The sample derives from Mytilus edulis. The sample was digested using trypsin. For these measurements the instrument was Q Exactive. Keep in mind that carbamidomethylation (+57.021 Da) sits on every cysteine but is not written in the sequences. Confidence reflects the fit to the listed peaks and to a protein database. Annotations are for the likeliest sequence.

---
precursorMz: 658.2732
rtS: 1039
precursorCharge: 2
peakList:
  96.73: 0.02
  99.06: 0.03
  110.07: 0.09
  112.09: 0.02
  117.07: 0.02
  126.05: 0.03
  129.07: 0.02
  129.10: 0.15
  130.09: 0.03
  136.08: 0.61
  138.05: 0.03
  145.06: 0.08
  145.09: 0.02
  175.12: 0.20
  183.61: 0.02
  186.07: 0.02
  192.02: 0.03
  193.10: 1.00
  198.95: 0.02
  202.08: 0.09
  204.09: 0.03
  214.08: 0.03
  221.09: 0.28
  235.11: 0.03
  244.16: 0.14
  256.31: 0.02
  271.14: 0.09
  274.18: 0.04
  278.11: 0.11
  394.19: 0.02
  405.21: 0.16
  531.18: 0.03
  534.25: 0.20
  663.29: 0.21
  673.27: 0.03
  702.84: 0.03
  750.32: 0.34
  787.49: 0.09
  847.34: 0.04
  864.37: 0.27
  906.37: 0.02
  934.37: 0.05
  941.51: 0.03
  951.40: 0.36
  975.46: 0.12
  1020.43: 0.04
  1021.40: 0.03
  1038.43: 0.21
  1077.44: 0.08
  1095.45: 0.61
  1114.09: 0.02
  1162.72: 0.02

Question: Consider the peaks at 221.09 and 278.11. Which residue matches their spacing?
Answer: Difference 57.02, in line with glycine (G) (residue mass 57.02).

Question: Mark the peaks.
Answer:
immonium R-NH3	112.09
internal GS-CO	117.07
immonium Y	136.08
internal GS	145.06
y1	175.12
a2	193.10
internal SN	202.08
b2	221.09
b3	278.11
y3	405.21
y4	534.25
y5	663.29
y6	750.32
y7-NH3	847.34
y7	864.37
y8-NH3	934.37
y8	951.40
y9-H2O	1020.43
y9-NH3	1021.40
y9	1038.43
y10-H2O	1077.44
y10	1095.45

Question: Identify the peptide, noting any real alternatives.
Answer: GYGSSNSEETER (confidence 0.99)

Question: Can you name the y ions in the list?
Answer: y1, y3, y4, y5, y6, y7, y8, y9 and y10.

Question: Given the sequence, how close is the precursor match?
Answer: With a calculated m/z of 658.2735, the error comes to -0.4 ppm.

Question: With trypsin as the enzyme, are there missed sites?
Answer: None.